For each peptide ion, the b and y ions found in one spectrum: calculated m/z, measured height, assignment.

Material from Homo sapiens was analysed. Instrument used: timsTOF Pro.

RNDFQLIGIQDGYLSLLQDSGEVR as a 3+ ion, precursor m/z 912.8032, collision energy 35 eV
271.151 , 5 (b2+)
274.187 , 18 (y2+)
331.156 , 18 (b5++)
331.659 , 6 (y6++)
386.178 , 11 (b3+)
387.698 , 10 (b6++)
395.688 , 8 (y7++)
403.230 , 21 (y3+)
444.240 , 16 (b7++)
452.230 , 23 (y8++)
460.251 , 26 (y4+)
472.751 , 12 (b8++)
508.772 , 14 (y9++)
529.293 , 26 (b9++)
533.247 , 11 (b4+)
547.283 , 16 (y5+)
552.288 , 27 (y10++)
593.322 , 12 (b10++)
608.830 , 16 (y11++)
650.836 , 12 (b11++)
661.305 , 19 (b5+)
662.310 , 70 (y6+)
679.347 , 28 (b12++)
690.362 , 9 (y12++)
718.873 , 11 (y13++)
760.878 , 52 (b13++)
774.389 , 20 (b6+)
776.386 , 15 (y14++)
790.369 , 100 (y7+)
817.420 , 23 (b14++)
840.415 , 10 (y15++)
860.936 , 20 (b15++)
887.473 , 52 (b7+)
896.957 , 18 (y16++)
903.453 , 82 (y8+)
917.478 , 19 (b16++)
925.468 , 7 (y17++)
944.495 , 31 (b8+)
974.020 , 23 (b17++)
982.010 , 16 (y18++)
1016.537 , 12 (y9+)
1038.050 , 14 (b18++)
1038.552 , 6 (y19++)
1057.579 , 15 (b9+)
1095.563 , 10 (b19++)
1102.582 , 8 (y20++)
1103.569 , 40 (y10+)
1139.079 , 2 (b20++)
1167.590 , 8 (b21++)
1185.637 , 13 (b10+)
1216.653 , 13 (y11+)
1232.111 , 5 (b22++)
1233.629 , 7 (y22++)
1281.645 , 14 (b23++)
1300.664 , 5 (b11+)
1357.686 , 10 (b12+)
1379.717 , 2 (y12+)
1436.738 , 2 (y13+)
1633.833 , 9 (b14+)
1679.823 , 10 (y15+)

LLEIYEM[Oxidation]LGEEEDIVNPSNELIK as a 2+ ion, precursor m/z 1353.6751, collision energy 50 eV
356.218 , 60 (b3+)
469.302 , 77 (b4+)
502.324 , 52 (y4+)
616.366 , 67 (y5+)
761.408 , 49 (b6+)
800.451 , 71 (y7+)
908.443 , 57 (b7+)
914.494 , 54 (y8+)
1013.563 , 90 (y9+)
1078.549 , 65 (b9+)
1126.647 , 68 (y10+)
1207.592 , 12 (b10+)
1336.634 , 100 (b11+)
1499.759 , 81 (y13+)
1628.801 , 12 (y14+)
1693.788 , 12 (b14+)

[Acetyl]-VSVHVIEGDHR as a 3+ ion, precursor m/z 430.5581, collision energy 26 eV
312.178 , 100 (y2+)
328.187 , 3 (b3+)
363.680 , 16 (y6++)
427.205 , 26 (y3+)
465.246 , 42 (b4+)
481.744 , 41 (y8++)
484.226 , 19 (y4+)
531.278 , 19 (y9++)
564.314 , 3 (b5+)
574.794 , 38 (y10++)
613.269 , 23 (y5+)
726.353 , 26 (y6+)
825.421 , 37 (y7+)
962.480 , 13 (y8+)

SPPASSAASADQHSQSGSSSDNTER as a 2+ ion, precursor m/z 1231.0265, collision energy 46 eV
353.182 , 100 (b4+)
598.283 , 96 (b7+)
895.375 , 78 (y8+)
942.416 , 51 (b11+)
952.397 , 86 (y9+)

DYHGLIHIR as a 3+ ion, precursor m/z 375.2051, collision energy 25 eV
213.135 , 55 (y3++)
269.677 , 54 (y4++)
288.203 , 67 (y2+)
350.177 , 36 (b6++)
416.156 , 44 (b3+)
423.259 , 54 (y7++)
425.262 , 100 (y3+)
473.178 , 32 (b4+)
538.346 , 45 (y4+)
586.262 , 31 (b5+)
651.430 , 32 (y5+)
708.452 , 59 (y6+)

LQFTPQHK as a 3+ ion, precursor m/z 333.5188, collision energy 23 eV
255.145 , 100 (y4++)
284.172 , 61 (y2+)
412.230 , 65 (y3+)
490.266 , 21 (b4+)
509.283 , 59 (y4+)
610.331 , 89 (y5+)
757.399 , 17 (y6+)

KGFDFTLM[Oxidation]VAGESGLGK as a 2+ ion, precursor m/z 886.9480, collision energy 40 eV
333.192 , 100 (b3+)
374.240 , 95 (y4+)
448.219 , 52 (b4+)
590.314 , 99 (y6+)
595.287 , 57 (b5+)
647.336 , 26 (y7+)
718.373 , 69 (y8+)
809.419 , 43 (b7+)
817.441 , 55 (y9+)
956.455 , 12 (b8+)
964.477 , 68 (y10+)
1055.523 , 36 (b9+)
1077.561 , 25 (y11+)
1178.609 , 26 (y12+)

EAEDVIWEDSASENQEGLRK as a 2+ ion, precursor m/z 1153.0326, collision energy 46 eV
416.298 , 19 (y3+)
445.157 , 100 (b4+)
473.319 , 54 (y4+)
544.225 , 40 (b5+)
657.309 , 49 (b6+)
730.421 , 23 (y6+)
843.388 , 60 (b7+)
844.464 , 37 (y7+)
972.431 , 42 (b8+)
1060.538 , 23 (y9+)
1087.458 , 74 (b9+)
1131.575 , 61 (y10+)
1218.607 , 25 (y11+)
1333.634 , 10 (y12+)
1462.677 , 24 (y13+)

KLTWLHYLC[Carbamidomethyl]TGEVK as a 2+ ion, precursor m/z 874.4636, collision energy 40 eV
246.181 , 54 (y2+)
343.234 , 62 (b3+)
432.245 , 48 (y4+)
529.313 , 31 (b4+)
533.293 , 64 (y5+)
642.397 , 76 (b5+)
693.324 , 62 (y6+)
779.456 , 36 (b6+)
806.408 , 79 (y7+)
942.520 , 28 (b7+)
969.471 , 100 (y8+)
1055.604 , 29 (b8+)
1106.530 , 11 (y9+)
1215.634 , 36 (b9+)
1219.614 , 37 (y10+)
1405.693 , 42 (y11+)
1506.741 , 11 (y12+)

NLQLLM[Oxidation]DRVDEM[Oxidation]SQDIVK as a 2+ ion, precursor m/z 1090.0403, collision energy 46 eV
246.181 , 100 (y2+)
359.265 , 91 (y3+)
469.277 , 68 (b4+)
474.292 , 87 (y4+)
582.361 , 45 (b5+)
1099.593 , 61 (b9+)
1214.620 , 67 (b10+)